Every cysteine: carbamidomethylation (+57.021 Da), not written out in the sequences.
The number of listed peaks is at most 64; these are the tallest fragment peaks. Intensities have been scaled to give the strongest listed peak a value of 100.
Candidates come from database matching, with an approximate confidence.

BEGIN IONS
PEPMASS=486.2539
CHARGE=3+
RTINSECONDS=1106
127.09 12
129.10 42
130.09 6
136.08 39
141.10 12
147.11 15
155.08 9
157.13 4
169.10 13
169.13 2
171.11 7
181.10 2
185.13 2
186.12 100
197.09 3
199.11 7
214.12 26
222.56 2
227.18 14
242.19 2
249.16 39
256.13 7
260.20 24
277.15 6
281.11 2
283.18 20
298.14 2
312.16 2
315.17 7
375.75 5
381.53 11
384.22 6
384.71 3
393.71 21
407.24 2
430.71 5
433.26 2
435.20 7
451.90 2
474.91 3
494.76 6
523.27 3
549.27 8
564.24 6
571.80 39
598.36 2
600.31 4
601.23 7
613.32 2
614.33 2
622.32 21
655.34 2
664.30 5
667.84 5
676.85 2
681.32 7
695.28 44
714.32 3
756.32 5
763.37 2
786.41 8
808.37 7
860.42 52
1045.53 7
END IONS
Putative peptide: NVTPGKPVDCEIK (firm, 99%)
Mods: only the fixed ones
Chemical formula: C62H105N17O21S
Monoisotopic mass: 1455.7392 Da
Mass error: +0.5 ppm
Explained intensity: 63%
From protein: Aconitate hydratase, mitochondrial (PSYICH_LOCUS15597, A0A9P0GMS2)
Protein positions: 737-749
Neutral mass: 1455.740 Da
Marked peaks:
ion	m/z
internal PG-CO	127.09
y1-H2O	129.10
y1-NH3	130.09
y1	147.11
internal PG	155.08
internal TP-CO	171.11
internal TP-H2O	181.10
a2	186.12
b2-NH3	197.09
internal TP	199.11
b2	214.12
y2-H2O	242.19
internal TPG	256.13
y2	260.20
internal PGK	283.18
b3-NH3	298.14
internal PVD	312.16
b3	315.17
y10+++	381.53
internal TPGK	384.22
y7++	430.71
y8++	494.76
y9++	523.27
y4	549.27
y10++	571.80
internal PVDCE	601.23
y11-H2O++	613.32
y11++	622.32
y5	664.30
y6	763.37
y7	860.42
y9	1045.53

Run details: Sample source (organism): Psylliodes chrysocephalus. Experimental condition: material: whole body, adult females (pool of 4). Proteolytic enzyme: trypsin. The instrument was Q Exactive, and the fragmentation method was HCD.